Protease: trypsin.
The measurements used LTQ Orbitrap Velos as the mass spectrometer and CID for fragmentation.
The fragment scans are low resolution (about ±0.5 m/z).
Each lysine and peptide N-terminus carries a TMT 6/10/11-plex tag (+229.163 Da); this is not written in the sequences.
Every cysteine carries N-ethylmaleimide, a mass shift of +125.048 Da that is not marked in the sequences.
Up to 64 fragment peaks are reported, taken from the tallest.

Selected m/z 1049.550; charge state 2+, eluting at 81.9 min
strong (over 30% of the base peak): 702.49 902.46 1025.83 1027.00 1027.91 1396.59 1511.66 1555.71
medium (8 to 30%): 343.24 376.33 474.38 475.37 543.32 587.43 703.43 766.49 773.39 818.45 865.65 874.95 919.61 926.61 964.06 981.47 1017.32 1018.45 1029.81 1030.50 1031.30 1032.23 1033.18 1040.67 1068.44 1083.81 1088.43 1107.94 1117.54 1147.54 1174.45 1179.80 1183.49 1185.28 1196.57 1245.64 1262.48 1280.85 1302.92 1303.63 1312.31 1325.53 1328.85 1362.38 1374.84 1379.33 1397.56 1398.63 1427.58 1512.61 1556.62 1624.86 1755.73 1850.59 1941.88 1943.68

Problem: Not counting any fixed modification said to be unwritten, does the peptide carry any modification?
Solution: No, none.

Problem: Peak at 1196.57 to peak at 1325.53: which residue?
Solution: A gap of 128.96 fits glutamate (E), residue mass 129.04.

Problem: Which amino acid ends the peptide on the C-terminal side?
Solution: Arginine, written R.

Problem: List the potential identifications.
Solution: LMIDAEQSYFQPAISR 99%

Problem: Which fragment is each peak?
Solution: 343.24 -> b1 | 474.38 -> b2 | 543.32 -> y5 | 587.43 -> b3 | 702.49 -> b4 | 703.43 -> b4 iso1 | 773.39 -> b5 | 818.45 -> y7 | 902.46 -> b6 | 981.47 -> y8 | 1030.50 -> b7 | 1040.67 -> p-H2O 2+ | 1068.44 -> y9 | 1117.54 -> b8 | 1196.57 -> y10 | 1262.48 -> b9-H2O | 1325.53 -> y11 | 1396.59 -> y12 | 1397.56 -> y12 iso1 | 1427.58 -> b10 | 1511.66 -> y13 | 1512.61 -> y13 iso1 | 1555.71 -> b11 | 1556.62 -> b11 iso1 | 1624.86 -> y14 | 1755.73 -> y15